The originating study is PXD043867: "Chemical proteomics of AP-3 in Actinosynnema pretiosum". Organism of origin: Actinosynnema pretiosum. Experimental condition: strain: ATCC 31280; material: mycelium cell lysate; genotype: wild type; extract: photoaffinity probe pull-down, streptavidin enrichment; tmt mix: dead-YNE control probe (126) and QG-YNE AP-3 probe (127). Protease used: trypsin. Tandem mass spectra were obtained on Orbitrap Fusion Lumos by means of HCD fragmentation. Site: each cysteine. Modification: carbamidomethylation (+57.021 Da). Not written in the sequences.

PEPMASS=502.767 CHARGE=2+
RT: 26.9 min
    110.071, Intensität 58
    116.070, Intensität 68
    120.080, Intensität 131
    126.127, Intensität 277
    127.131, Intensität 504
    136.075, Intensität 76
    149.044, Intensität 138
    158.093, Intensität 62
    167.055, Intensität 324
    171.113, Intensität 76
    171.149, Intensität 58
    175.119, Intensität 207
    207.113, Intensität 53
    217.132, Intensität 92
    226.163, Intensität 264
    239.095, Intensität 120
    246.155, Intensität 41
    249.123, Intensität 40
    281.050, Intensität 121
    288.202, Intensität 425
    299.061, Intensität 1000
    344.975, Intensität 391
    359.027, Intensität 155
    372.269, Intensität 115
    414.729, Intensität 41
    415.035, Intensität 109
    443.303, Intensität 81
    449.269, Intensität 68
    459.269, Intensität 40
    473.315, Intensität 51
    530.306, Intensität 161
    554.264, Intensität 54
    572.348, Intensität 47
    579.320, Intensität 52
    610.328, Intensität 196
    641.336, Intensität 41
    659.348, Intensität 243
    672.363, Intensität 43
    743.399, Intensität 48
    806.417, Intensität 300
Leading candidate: TPFEANLGR (confidence 90%)
Molecular formula: C44H69N13O14
Calculated mass: 1003.5087 Da
Residues whose order the peaks leave open: T1-P2, N6-G8
Peak identities: 175.12 y1; 459.27 y4; 530.31 y5; 659.35 y6; 806.42 y7; 158.09 y1-NH3; 641.34 y6-H2O; 171.11 a2; 120.08 F immonium